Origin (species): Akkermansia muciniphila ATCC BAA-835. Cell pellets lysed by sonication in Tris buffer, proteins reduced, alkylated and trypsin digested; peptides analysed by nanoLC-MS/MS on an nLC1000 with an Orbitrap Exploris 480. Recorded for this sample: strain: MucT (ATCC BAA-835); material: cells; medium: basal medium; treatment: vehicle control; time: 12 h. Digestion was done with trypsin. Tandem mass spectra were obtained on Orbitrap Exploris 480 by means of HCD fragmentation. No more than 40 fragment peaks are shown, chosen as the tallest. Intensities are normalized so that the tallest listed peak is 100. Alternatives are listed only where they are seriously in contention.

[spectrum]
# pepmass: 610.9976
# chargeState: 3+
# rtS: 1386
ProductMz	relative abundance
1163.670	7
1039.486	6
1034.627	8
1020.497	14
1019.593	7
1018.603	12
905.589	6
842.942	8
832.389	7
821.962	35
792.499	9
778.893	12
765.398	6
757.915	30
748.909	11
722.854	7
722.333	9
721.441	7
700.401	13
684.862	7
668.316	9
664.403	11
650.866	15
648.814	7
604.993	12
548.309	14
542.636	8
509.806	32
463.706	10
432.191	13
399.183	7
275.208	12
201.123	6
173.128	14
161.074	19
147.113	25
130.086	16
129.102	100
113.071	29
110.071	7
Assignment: GMKDVHEELKEFIKK (99%)
Modified residues: none
Chemical formula: C82H135N21O24S
Calculated mass: 1829.9710 Da
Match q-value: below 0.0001
Source protein: beta-N-acetylhexosaminidase (Amuc_2019, B2UP58)
Location: 312-326
Taxon: Akkermansia muciniphila
Measured neutral mass: 1829.971 Da
Explained peaks: 110.07 [imm H] | 129.10 [y(1)-H2O] | 130.09 [y(1)-NH3] | 147.11 [y(1)] | 161.07 [a(2)] | 275.21 [y(2)] | 399.18 [b(7)^2] | 432.19 [b(4)] | 463.71 [b(8)^2] | 548.31 [y(13)^3] | 604.99 [parent-H2O^3] | 648.81 [b(11)^2] | 650.87 [y(10)^2] | 664.40 [y(5)] | 668.32 [b(6)] | 700.40 [y(11)^2] | 748.91 [y(12)-H2O^2] | 757.92 [y(12)^2] | 778.89 [b(13)^2] | 792.50 [y(6)] | 821.96 [y(13)^2] | 842.94 [b(14)^2] | 905.59 [y(7)] | 1034.63 [y(8)] | 1039.49 [b(9)] | 1163.67 [y(9)]